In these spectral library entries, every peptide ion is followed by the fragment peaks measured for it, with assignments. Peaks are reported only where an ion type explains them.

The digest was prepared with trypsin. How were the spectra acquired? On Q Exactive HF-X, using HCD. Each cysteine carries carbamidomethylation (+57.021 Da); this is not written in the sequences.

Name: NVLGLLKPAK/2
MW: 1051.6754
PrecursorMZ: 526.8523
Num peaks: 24
129.104 431 y1-H2O+
130.088 157 y1-NH3+
141.104 78 internal-PA-CO
147.115 260 y1+
169.099 110 internal-PA
171.115 55 internal-LG
185.167 126 internal-VL-CO
186.126 999 a2+
200.142 52 y2-H2O+
201.126 225 y2-NH3+
213.163 48 internal-VL
214.122 500 b2+
242.189 107 internal-LK
284.201 159 internal-LGL
315.207 227 y3+
327.208 125 b3+
384.231 51 b4+
397.287 82 internal-LGLL
420.296 133 y8++
443.302 90 y4+
556.389 75 y5+
669.478 49 y6+
726.497 387 y7+
839.582 509 y8+
Confidence: secure, 99%

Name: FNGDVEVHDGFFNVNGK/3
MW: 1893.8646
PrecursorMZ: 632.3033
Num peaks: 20
110.073 61 imm H
120.083 999 imm F
129.104 114 y1-H2O+
130.088 44 y1-NH3+
147.115 99 y1+
204.137 84 y2+
245.096 78 b2-NH3+
262.122 97 b2+
318.182 108 y3+
417.146 41 b4-NH3+
567.778 90 y10++
617.310 44 y11++
731.369 58 y13++
817.392 102 y15++
865.905 55 y16-NH3++
874.418 42 y16++
874.916 52 y16++ 13C
882.461 54 y8+
997.490 72 y9+
1134.546 70 y10+
Confidence: secure, 99%